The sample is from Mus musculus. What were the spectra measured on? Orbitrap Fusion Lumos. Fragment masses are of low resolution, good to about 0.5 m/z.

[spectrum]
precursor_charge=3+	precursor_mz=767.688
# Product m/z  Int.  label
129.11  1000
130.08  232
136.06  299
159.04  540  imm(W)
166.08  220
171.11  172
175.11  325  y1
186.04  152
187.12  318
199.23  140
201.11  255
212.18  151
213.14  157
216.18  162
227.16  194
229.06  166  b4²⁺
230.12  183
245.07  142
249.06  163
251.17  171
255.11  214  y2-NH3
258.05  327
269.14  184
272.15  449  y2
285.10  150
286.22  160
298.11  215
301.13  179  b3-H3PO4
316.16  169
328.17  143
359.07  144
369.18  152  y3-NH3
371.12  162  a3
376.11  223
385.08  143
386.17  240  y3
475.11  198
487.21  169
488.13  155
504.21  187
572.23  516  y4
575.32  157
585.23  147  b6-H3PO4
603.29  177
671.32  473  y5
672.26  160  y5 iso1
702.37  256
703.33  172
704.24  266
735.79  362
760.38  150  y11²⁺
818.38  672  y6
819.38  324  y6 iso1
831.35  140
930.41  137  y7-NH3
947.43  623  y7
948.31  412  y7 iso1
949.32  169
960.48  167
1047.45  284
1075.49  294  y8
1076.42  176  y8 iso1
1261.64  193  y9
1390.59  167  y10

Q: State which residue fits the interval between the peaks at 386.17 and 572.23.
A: Subtraction gives 186.06, which matches the residue mass of tryptophan (W) (186.08).

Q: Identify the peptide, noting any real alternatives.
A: KS[Phospho]CGQVVEEWKEFVWNPR
Confidence: high
Lower-ranked matches: nothing close